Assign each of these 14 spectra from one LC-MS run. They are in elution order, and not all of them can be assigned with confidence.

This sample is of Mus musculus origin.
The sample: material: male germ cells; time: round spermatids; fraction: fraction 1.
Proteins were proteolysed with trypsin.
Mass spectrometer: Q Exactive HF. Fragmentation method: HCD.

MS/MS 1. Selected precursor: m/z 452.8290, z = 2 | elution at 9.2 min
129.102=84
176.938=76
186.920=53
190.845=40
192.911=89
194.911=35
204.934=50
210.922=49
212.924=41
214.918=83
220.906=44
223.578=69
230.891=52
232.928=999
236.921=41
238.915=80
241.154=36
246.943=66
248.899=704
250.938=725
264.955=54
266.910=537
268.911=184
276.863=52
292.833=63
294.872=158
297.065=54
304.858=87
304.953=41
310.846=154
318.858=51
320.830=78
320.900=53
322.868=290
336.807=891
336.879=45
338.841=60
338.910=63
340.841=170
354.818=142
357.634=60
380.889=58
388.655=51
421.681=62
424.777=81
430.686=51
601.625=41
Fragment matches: no assignments
Possible peptides: not identified

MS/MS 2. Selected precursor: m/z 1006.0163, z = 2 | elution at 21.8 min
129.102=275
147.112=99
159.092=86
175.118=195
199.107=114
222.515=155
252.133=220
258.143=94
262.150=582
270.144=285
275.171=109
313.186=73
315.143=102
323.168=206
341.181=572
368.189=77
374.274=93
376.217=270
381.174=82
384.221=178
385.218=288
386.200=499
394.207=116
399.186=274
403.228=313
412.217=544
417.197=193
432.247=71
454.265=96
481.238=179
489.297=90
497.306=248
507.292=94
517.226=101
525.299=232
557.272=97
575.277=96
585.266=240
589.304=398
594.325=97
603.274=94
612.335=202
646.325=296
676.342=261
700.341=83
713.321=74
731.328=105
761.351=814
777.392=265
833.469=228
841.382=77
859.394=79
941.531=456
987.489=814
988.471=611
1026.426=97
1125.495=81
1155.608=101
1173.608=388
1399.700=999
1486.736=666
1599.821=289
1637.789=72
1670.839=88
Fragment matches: 147.112: y1 | 374.274: y3 | 489.297: y4 | 833.469: y7 | 1173.608: y10 | 1399.700: y12 | 1486.736: y13 | 1599.821: y14 | 1670.839: y15 | 270.144: b3 | 341.181: b4 | 412.217: b5 | 525.299: b6 | 612.335: b7 | 129.102: y1-H2O | 1155.608: y10-H2O | 252.133: b3-H2O | 323.168: b4-H2O | 394.207: b5-H2O | 507.292: b6-H2O | 594.325: b7-H2O | 313.186: a4 | 384.221: a5 | 497.306: a6 | 454.265: PTAAL internal
Possible peptides:
* APTAALSPEPQDSKEDVKK: 99%
Cleavages seen: 10 of 18
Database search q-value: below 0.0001

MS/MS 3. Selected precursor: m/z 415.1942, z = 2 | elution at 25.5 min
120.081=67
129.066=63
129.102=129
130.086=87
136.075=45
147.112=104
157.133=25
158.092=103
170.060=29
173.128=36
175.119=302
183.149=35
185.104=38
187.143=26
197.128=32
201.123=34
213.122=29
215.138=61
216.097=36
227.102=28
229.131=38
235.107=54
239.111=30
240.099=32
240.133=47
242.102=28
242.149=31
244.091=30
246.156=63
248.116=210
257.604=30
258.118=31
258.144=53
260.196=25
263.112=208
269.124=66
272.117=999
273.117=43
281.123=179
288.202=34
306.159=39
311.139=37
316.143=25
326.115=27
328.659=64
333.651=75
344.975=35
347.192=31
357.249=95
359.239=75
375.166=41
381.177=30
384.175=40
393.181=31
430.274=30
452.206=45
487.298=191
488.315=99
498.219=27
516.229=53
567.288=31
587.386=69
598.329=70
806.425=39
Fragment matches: no assignments
Possible peptides: unknown

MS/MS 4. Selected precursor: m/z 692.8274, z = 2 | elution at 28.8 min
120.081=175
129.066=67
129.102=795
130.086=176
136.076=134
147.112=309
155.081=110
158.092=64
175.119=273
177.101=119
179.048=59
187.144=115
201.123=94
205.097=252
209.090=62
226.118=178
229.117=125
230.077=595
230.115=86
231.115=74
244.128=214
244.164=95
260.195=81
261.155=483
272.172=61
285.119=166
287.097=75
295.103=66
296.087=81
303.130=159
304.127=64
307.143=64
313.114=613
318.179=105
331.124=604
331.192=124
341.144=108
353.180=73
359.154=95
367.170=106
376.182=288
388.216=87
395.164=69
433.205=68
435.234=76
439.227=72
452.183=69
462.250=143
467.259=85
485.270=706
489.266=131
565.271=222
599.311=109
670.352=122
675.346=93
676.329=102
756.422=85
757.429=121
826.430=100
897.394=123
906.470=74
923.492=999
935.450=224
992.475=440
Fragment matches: no assignments
Possible peptides: unknown

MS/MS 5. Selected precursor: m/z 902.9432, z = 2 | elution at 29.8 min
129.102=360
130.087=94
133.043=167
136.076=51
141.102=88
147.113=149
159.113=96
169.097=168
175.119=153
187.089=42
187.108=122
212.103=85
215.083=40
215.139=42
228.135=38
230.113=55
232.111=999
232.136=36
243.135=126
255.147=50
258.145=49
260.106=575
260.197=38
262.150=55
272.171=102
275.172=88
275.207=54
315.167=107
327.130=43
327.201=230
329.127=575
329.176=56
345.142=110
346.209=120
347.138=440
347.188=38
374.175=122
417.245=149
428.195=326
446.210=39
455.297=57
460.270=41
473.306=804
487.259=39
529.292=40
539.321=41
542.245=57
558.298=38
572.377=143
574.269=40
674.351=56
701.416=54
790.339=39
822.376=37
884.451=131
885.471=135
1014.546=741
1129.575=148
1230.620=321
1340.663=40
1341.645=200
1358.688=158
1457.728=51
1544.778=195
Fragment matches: no assignments
Possible peptides: no confident match

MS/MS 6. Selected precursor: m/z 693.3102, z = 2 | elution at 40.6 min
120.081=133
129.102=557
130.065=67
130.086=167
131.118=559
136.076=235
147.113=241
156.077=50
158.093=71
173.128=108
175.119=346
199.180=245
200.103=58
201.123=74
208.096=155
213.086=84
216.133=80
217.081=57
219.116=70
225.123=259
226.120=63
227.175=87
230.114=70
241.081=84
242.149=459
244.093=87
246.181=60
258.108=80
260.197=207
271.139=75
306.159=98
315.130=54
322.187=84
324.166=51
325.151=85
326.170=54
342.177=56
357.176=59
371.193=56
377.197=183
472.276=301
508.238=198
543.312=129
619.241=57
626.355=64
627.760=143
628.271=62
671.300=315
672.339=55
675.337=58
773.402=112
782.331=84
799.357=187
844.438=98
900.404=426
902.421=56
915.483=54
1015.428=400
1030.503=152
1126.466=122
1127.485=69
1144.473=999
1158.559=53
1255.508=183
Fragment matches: 175.119: y1 | 306.159: y2 | 377.197: y3 | 508.238: y4 | 671.300: y5 | 799.357: y6 | 900.404: y7 | 1015.428: y8 | 1144.473: y9 | 242.149: b2 | 371.193: b3 | 158.093: y1-NH3 | 782.331: y6-NH3 | 1126.466: y9-H2O | 1255.508: y10-NH3 | 627.760: y10-H2O²⁺ | 225.123: b2-NH3 | 217.081: DT internal | 230.114: TQ internal | 258.108: QE internal | 136.076: imm. Y
Possible peptides:
* LQEDTQYMAMR: 99%
Cleavages seen: 9 of 10
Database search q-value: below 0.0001
Source protein: DNA-binding protein RFX2 (Rfx2, P48379)
Position in protein: 276-286

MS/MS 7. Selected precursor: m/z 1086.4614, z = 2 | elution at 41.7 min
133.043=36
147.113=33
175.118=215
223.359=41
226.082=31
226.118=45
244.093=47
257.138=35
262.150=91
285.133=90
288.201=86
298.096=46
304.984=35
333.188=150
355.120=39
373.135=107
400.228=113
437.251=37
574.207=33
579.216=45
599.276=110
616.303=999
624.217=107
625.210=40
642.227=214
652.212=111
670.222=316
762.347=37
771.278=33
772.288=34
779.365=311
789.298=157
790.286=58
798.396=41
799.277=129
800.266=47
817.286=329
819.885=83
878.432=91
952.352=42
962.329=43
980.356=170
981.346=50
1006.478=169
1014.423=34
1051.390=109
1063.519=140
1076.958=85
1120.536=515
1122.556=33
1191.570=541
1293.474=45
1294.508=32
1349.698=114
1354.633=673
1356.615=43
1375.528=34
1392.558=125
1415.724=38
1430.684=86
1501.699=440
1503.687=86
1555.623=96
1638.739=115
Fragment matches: no assignments
Possible peptides: no reliable match

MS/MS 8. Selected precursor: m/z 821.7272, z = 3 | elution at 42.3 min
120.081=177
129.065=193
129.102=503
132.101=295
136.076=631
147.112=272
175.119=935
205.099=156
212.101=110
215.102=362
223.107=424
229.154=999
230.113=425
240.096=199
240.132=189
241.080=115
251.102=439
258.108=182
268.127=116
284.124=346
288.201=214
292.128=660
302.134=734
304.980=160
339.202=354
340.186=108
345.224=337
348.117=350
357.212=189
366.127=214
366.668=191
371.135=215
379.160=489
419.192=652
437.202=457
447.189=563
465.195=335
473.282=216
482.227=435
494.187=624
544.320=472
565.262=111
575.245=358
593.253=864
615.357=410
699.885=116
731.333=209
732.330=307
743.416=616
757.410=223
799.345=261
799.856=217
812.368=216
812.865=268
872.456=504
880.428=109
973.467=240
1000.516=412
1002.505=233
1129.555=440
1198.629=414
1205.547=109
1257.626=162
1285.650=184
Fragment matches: no assignments
Possible peptides: unknown

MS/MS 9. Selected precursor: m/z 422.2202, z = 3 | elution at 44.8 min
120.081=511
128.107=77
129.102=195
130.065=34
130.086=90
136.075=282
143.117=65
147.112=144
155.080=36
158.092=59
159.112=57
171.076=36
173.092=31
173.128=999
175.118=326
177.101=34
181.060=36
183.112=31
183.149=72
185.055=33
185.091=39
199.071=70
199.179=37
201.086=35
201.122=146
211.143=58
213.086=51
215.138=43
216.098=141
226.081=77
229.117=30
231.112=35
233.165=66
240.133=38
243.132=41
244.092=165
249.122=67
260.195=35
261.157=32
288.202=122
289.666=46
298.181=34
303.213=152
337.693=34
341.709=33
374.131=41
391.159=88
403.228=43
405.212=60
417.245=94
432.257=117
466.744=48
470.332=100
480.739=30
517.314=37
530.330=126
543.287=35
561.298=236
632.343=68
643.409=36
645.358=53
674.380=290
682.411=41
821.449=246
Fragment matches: 175.118: y1 | 303.213: y2 | 432.257: y3 | 561.298: y4 | 674.380: y5 | 337.693: y5²⁺ | 821.449: y6 | 201.122: b2 | 158.092: y1-NH3 | 543.287: y4-H2O | 466.744: y7-H2O²⁺ | 183.112: b2-H2O | 173.128: a2 | 215.138: LE-CO internal | 216.098: NE-CO internal | 226.081: NE-H2O internal | 233.165: FL-CO internal | 243.132: LE internal | 244.092: NE internal | 261.157: FL internal | 391.159: NEF internal | 120.081: imm. F
Possible peptides:
* SLNEFLEEKR: 99%
Cleavages seen: 7 of 9
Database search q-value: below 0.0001
Source protein: Cytoplasmic dynein 2 heavy chain 1 (Dync2h1, Q45VK7)
Position in protein: 1414-1423

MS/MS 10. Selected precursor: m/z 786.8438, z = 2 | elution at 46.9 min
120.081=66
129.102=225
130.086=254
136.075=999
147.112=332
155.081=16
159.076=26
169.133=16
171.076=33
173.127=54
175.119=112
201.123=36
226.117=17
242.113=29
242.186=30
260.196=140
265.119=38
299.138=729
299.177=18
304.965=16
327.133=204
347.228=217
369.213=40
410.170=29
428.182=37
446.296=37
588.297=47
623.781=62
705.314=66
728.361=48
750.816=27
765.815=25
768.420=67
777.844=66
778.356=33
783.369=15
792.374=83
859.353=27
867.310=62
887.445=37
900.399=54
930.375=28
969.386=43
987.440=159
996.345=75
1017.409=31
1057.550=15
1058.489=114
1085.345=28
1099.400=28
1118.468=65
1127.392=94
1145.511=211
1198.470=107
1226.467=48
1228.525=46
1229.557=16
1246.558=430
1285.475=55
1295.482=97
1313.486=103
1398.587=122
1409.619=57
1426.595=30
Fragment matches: no assignments
Possible peptides: unassigned

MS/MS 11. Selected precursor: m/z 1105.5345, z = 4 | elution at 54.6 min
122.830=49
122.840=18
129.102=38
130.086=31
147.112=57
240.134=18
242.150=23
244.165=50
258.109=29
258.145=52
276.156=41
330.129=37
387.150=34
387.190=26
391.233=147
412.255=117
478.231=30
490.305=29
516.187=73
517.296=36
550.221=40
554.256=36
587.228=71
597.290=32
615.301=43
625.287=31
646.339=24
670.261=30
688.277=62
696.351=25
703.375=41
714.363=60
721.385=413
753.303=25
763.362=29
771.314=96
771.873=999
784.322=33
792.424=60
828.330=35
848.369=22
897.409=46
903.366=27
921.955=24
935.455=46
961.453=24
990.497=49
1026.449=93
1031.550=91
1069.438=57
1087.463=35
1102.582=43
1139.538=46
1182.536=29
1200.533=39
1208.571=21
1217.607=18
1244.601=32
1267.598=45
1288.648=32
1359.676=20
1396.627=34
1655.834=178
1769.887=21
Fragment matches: no assignments
Possible peptides: no peptide assigned

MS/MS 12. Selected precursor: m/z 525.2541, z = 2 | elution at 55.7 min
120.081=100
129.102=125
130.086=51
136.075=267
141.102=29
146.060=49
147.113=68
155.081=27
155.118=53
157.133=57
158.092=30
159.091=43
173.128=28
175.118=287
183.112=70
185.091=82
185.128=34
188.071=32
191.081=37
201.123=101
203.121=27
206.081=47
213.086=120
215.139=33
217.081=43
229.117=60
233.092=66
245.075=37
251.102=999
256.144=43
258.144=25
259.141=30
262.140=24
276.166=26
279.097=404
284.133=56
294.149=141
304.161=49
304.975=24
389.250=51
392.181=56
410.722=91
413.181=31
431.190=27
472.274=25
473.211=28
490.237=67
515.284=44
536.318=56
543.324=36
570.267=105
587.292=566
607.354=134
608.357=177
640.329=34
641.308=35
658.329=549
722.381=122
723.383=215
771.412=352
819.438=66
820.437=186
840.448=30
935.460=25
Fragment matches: 175.118: y1 | 304.161: y2 | 490.237: y3 | 587.292: y4 | 294.149: y4²⁺ | 658.329: y5 | 771.412: y6 | 279.097: b2 | 392.181: b3 | 158.092: y1-NH3 | 473.211: y3-NH3 | 570.267: y4-NH3 | 641.308: y5-NH3 | 251.102: a2 | 157.133: IA-CO internal | 185.128: IA internal | 413.181: PWE internal | 136.075: imm. Y | 159.091: imm. W
Possible peptides:
* DYIAPWER: 99%
Cleavages seen: 6 of 7
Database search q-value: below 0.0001
Source protein: Nonsense-mediated mRNA decay factor SMG9 (Smg9, Q9DB90)
Position in protein: 40-47
Likely also present: IDPDAFITR, 2+, precursor 524.27. Ions: 229.117: b2 | 276.166: y2 | 389.250: y3 | 536.318: y4 | 607.354: y5 | 722.381: y6 | 819.438: y7

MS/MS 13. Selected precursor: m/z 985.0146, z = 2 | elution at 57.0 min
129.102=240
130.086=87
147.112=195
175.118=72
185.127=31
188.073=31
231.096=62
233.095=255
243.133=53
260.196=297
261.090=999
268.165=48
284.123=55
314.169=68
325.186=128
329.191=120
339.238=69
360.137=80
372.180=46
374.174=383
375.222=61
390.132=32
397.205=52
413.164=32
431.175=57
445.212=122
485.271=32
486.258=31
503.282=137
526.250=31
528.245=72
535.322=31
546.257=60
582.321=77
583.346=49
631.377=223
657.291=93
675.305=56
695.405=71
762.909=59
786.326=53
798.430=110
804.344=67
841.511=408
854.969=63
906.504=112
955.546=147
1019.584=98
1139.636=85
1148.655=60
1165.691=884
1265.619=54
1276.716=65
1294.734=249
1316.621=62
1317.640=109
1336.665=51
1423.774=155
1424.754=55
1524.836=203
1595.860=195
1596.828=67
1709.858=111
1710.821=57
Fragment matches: 147.112: y1 | 260.196: y2 | 375.222: y3 | 503.282: y4 | 631.377: y5 | 841.511: y7 | 955.546: y8 | 1165.691: y10 | 583.346: y10²⁺ | 1294.734: y11 | 1423.774: y12 | 1524.836: y13 | 762.909: y13²⁺ | 1595.860: y14 | 798.430: y14²⁺ | 854.969: y15²⁺ | 261.090: b2 | 374.174: b3 | 445.212: b4 | 546.257: b5 | 675.305: b6 | 804.344: b7 | 1709.858: b15 | 129.102: y1-H2O | 130.086: y1-NH3 | 485.271: y4-H2O | 486.258: y4-NH3 | 1148.655: y10-NH3 | 1276.716: y11-H2O | 528.245: b5-H2O | 657.291: b6-H2O | 786.326: b7-H2O | 233.095: a2 | 185.127: IA internal | 231.096: TE internal | 243.133: EI internal | 314.169: EIA internal | 325.186: PLN internal | 339.238: PIK internal | 360.137: TEE internal | 431.175: ATEE internal | 535.322: PLNPI internal | 582.321: PIKQD internal | 695.405: PIKQDI internal
Possible peptides:
* MEIATEEPLNPIKQDIK: 99%
Cleavages seen: 13 of 16
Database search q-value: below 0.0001
Source protein: Inorganic pyrophosphatase 2, mitochondrial (Ppa2, Q91VM9)
Position in protein: 101-117

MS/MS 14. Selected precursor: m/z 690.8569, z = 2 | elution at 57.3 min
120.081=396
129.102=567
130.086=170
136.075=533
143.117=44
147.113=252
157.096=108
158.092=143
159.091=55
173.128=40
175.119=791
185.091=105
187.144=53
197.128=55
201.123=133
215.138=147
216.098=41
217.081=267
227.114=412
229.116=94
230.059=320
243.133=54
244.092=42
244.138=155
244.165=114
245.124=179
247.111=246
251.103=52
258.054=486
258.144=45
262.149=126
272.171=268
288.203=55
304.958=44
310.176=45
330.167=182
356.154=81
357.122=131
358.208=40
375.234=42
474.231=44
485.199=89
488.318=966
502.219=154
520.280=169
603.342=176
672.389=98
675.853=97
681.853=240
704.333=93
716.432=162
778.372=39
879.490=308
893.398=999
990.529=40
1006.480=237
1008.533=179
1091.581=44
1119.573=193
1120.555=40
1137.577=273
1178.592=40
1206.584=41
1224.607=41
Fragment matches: 175.119: y1 | 262.149: y2 | 375.234: y3 | 488.318: y4 | 603.342: y5 | 716.432: y6 | 879.490: y7 | 1008.533: y8 | 1137.577: y9 | 244.138: b2 | 502.219: b4 | 778.372: b6 | 893.398: b7 | 1006.480: b8 | 1119.573: b9 | 1206.584: b10 | 158.092: y1-NH3 | 245.124: y2-NH3 | 358.208: y3-NH3 | 990.529: y8-H2O | 1120.555: y9-NH3 | 227.114: b2-NH3 | 356.154: b3-NH3 | 485.199: b4-NH3 | 474.231: a4 | 681.853: p-H2O²⁺ | 173.128: LS-CO internal | 201.123: LS internal | 229.116: LD internal | 136.075: imm. Y
Possible peptides:
* SREEYLDLLSR: 99%
Cleavages seen: 9 of 10
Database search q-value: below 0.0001
Source protein: Glutamine rich 2 (Qrich2, A0A140LIY9)
Position in protein: 227-237